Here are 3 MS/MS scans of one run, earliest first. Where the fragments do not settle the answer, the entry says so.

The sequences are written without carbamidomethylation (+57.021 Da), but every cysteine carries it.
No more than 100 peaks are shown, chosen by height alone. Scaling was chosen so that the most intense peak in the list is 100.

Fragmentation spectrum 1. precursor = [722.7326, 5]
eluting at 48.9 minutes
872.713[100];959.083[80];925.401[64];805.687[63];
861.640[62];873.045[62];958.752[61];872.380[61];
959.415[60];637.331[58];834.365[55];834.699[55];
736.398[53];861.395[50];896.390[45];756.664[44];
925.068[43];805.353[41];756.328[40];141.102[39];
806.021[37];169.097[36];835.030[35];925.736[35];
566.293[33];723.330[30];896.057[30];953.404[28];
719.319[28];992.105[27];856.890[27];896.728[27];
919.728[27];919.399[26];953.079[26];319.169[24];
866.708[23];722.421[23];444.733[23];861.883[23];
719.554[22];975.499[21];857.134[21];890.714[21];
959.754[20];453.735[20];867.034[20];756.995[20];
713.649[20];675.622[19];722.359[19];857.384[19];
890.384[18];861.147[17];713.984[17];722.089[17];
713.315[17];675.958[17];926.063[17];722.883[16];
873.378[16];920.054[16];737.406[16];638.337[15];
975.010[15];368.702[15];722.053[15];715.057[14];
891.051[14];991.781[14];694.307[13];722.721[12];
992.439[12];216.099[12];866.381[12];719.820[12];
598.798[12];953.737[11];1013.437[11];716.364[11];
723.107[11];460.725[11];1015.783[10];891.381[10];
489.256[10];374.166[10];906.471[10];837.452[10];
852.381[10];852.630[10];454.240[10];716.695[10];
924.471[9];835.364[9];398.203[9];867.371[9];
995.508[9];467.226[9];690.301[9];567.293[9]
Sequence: APPSNVAVTSANSFELLEEHDHDNDGGQKDSNSK
P(correct): 0.95
Competing matches: none
Modifications: none; Share of listed intensity explained: 62%; Bond coverage: 14 of 33
Annotation:
| m/z | ion |
|---|---|
| 872.71 | y23+++ M+1 |
| 959.08 | y26+++ M+1 |
| 925.40 | y25+++ M+1 |
| 805.69 | y21+++ M+1 |
| 873.05 | y23+++ M+2 |
| 958.75 | y26+++ |
| 872.38 | y23+++ |
| 959.42 | y26+++ M+2 |
| 637.33 | b7 |
| 834.37 | y22+++ |
| 834.70 | y22+++ M+1 |
| 736.40 | b8 |
| 896.39 | y24+++ M+1 |
| 756.66 | y20+++ M+1 |
| 925.07 | y25+++ |
| 805.35 | y21+++ |
| 756.33 | y20+++ |
| 141.10 | a2 |
| 806.02 | y21+++ M+2 |
| 169.10 | b2 |
| 835.03 | y22+++ M+2 |
| 925.74 | y25+++ M+2 |
| 566.29 | b6 |
| 896.06 | y24+++ |
| 719.32 | precursor-NH3^5 |
| 896.73 | y24+++ M+2 |
| 959.75 | y26+++ M+3 |
| 757.00 | y20+++ M+2 |
| 713.65 | y19+++ M+1 |
| 675.62 | y18+++ |
| 713.98 | y19+++ M+2 |
| 713.32 | y19+++ |
| 675.96 | y18+++ M+1 |
| 926.06 | y25+++ M+3 |
| 873.38 | y23+++ M+3 |
| 737.41 | b8 M+1 |
| 638.34 | b7 M+1 |
| 991.78 | y27+++ |
| 460.73 | y9++ |
| 374.17 | internal TSAN |
| 906.47 | b10-H2O |
| 837.45 | b9 |
| 924.47 | b10 |
| 835.36 | y22+++ M+3 |
| 398.20 | internal PSNV |
| 995.51 | b11 |
| 467.23 | b5 |
| 567.29 | b6 M+1 |

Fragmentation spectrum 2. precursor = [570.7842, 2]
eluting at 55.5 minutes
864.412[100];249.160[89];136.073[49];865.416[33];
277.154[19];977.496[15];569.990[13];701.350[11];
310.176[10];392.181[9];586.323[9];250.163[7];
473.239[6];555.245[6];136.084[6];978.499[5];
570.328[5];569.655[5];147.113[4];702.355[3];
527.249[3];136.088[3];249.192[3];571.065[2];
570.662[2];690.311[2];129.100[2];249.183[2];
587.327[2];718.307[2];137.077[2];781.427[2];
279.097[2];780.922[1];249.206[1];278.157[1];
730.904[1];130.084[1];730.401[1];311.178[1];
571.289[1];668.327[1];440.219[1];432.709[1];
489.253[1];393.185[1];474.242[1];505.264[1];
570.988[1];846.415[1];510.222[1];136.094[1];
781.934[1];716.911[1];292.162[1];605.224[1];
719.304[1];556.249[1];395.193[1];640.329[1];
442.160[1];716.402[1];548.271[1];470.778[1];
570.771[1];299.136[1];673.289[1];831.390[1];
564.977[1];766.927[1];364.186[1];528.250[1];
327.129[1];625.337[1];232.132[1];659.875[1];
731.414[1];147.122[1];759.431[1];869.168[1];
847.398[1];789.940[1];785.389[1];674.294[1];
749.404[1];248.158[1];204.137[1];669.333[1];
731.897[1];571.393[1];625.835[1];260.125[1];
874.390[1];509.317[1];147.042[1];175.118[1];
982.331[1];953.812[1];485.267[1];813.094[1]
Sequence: YIYDLYYK
P(correct): 0.99
Competing matches: none
Modifications: none; Share of listed intensity explained: 82%; Bond coverage: 7 of 7
Annotation:
| m/z | ion |
|---|---|
| 864.41 | y6 |
| 249.16 | a2 |
| 136.07 | imm. Y |
| 865.42 | y6 M+1 |
| 277.15 | b2 |
| 977.50 | y7 |
| 701.35 | y5 |
| 310.18 | y2 |
| 392.18 | internal IYD |
| 586.32 | y4 |
| 473.24 | y3 |
| 555.25 | b4 |
| 978.50 | y7 M+1 |
| 147.11 | y1 |
| 702.36 | y5 M+1 |
| 527.25 | a4 |
| 587.33 | y4 M+1 |
| 279.10 | internal YD |
| 278.16 | b2 M+1 |
| 130.08 | y1-NH3 |
| 311.18 | y2 M+1 |
| 668.33 | b5 |
| 440.22 | b3 |
| 432.71 | y6++ |
| 489.25 | y7++ |
| 393.19 | internal IYD M+1 |
| 474.24 | y3 M+1 |
| 505.26 | internal IYDL |
| 556.25 | b4 M+1 |
| 640.33 | a5 |
| 831.39 | b6 |
| 528.25 | a4 M+1 |
| 669.33 | b5 M+1 |

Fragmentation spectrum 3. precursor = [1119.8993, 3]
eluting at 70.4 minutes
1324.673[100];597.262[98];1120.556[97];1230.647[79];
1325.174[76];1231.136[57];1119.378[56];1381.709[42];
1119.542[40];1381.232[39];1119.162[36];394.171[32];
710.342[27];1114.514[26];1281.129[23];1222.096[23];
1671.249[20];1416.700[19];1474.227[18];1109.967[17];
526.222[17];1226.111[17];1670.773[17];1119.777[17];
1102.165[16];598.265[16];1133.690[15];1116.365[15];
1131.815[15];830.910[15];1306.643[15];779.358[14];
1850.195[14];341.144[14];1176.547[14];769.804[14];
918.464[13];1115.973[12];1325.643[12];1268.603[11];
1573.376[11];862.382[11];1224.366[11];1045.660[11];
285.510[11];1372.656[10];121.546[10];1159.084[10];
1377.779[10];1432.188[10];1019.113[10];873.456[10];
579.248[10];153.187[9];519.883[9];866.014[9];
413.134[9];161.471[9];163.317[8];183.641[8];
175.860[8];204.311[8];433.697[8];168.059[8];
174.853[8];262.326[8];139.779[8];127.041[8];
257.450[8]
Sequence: [Gln->pyro-Glu]-QAASANAISTPWNQVNSNSANDGPLIVSAVLHK
P(correct): 0.60
Competing matches: none
Annotation:
| m/z | ion |
|---|---|
| 1324.67 | y25++ |
| 597.26 | b7 |
| 1230.65 | y23++ |
| 1325.17 | y25++ M+1 |
| 1381.23 | y26++ |
| 394.17 | b5-H2O |
| 710.34 | b8 |
| 1222.10 | y23-NH3++ |
| 526.22 | b6 |
| 598.27 | b7 M+1 |
| 1133.69 | y11 |
| 779.36 | b9-H2O |
| 341.14 | b4 |
| 918.46 | y18++ |
| 579.25 | b7-H2O |

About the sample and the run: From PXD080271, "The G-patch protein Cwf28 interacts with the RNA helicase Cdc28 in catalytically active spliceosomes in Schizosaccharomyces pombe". The sample under study is from Schizosaccharomyces pombe. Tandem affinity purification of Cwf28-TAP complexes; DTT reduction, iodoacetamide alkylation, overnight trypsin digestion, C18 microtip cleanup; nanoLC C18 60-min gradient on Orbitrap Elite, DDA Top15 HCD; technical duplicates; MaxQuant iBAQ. Sample conditions: strain: h- cwf28-TAP::KanMX4; genotype: Cwf28 C-terminally TAP-tagged; material: tandem affinity purification eluate from cells; treatment: bait: Cwf28-TAP; medium: YE + 5S, 32 °C; extract: tandem affinity purification, tryptic digest. Digestion: trypsin. Instrument: LTQ Orbitrap Elite; fragmentation: HCD.